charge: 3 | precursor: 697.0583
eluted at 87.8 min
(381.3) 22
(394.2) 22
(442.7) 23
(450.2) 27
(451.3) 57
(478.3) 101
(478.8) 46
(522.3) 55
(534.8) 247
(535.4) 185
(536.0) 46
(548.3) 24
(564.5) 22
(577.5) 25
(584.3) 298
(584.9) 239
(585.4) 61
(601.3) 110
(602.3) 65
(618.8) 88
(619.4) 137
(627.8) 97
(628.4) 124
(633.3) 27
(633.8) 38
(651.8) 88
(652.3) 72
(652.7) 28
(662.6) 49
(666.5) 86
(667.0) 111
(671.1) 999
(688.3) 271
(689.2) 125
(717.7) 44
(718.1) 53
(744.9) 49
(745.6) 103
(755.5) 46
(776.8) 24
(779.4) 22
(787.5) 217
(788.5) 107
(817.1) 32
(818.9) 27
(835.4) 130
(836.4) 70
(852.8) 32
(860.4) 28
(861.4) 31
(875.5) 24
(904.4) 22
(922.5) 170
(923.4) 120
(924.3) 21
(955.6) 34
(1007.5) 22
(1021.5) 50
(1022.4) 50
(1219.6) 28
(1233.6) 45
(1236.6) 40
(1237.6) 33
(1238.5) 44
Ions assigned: 601.3 (y5); 688.3 (y6); 835.4 (y7); 1021.5 (y9); 651.8 (y12++); 787.5 (b4); 955.6 (b6); 534.8 (b7++); 584.9 (b8++); 627.8 (b9++); 618.8 (b9-H2O++); 922.5 (y8 or b14++); 689.2 (y6 13C); 788.5 (b4 13C); 836.4 (y7 13C)
Suggested sequence: [TMTpro]-QLLQPALVSFSPEEAR
P(correct): 0.90
Precursor mass error: -0.4 ppm | Explained intensity: 36% | Bonds covered: 7 of 15 | From protein: Cys-tRNA(Pro) deacylase YbaK (KY5_7030, A0A291QKF2) | Position in protein: 89-104 | Organism: Streptomyces formicae | Neutral mass: 2088.153 Da

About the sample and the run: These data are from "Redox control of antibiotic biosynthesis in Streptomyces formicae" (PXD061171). Sample from Streptomyces formicae. Experimental condition: material: whole-cell biomass; medium: SFM agar; time: 5 days growth. enzyme=trypsin. Acquisition: CID on Orbitrap Eclipse. Expect fragment mass errors of up to 0.5 m/z.